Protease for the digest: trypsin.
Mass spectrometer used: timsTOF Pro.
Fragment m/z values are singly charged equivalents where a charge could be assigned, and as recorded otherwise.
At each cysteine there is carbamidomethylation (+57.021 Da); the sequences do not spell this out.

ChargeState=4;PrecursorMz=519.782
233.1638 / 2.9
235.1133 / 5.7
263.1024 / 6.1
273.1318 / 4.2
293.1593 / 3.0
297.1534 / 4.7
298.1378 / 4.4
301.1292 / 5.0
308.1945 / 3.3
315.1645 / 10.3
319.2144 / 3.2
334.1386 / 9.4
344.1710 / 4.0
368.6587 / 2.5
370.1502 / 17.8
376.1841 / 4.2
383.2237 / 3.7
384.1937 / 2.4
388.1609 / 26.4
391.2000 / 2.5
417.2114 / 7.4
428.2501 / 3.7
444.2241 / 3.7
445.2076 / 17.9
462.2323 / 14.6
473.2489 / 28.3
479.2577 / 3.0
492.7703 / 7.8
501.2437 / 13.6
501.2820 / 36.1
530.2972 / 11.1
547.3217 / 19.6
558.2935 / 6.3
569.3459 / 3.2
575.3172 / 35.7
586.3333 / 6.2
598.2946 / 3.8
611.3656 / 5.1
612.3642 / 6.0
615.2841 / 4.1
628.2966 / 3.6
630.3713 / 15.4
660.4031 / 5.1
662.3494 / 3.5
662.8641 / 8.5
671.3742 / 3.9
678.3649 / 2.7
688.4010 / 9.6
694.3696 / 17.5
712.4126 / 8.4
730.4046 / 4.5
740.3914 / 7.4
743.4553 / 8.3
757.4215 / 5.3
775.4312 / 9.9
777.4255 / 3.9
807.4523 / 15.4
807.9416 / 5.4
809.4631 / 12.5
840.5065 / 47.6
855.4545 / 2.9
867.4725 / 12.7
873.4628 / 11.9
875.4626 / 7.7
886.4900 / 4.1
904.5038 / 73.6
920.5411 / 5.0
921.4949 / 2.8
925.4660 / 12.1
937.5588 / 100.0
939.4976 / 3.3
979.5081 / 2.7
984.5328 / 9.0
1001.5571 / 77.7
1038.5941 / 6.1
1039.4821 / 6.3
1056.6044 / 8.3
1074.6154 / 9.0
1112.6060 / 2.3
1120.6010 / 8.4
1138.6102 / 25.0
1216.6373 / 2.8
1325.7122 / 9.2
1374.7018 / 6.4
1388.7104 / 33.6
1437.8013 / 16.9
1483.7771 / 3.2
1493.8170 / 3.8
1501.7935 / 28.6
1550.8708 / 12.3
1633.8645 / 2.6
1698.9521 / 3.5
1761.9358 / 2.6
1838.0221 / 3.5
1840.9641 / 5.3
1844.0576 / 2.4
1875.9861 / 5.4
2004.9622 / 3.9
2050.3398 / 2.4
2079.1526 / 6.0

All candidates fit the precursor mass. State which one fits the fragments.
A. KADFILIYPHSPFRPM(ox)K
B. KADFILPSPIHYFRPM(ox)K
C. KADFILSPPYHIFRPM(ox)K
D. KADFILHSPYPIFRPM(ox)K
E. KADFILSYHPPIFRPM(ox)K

E; KADFILSYHPPIFRPM(ox)K. Matched b and y ion counts: 10 for A, 10 for B, 12 for C, 12 for D and 16 for E.

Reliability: high
Annotation: 263.1024 (int(DF)), 273.1318 (int(YH-CO)), 297.1534 (b3-H2O), 298.1378 (b3-NH3), 301.1292 (int(YH)), 308.1945 (int(PPI)), 315.1645 (b3), 334.1386 (int(ADF)), 370.1502 (int(SYH-H2O)), 376.1841 (int(DFI)), 388.1609 (int(SYH)), 391.2000 (y3), 444.2241 (b4-H2O), 445.2076 (b4-NH3), 462.2323 (b4), 492.7703 (y8-NH3++), 501.2437 (int(LSYH)), 501.2820 (y8++), 547.3217 (a5), 558.2935 (b5-NH3), 575.3172 (b5), 611.3656 (int(PPIFR)), 630.3713 (y5-CH4SO), 660.4031 (a6), 671.3742 (b6-NH3), 688.4010 (b6), 694.3696 (y5), 743.4553 (y6-CH4SO), 757.4215 (b7-H2O), 775.4312 (b7), 807.4523 (y6), 807.9416 (y13++), 840.5065 (y7-CH4SO), 904.5038 (y7), 937.5588 (y8-CH4SO), 984.5328 (y8-NH3), 1001.5571 (y8), 1074.6154 (y9-CH4SO), 1138.6102 (y9), 1388.7104 (y11), 1437.8013 (y12-CH4SO), 1483.7771 (y12-H2O), 1501.7935 (y12), 1550.8708 (y13-CH4SO), 1761.9358 (y14)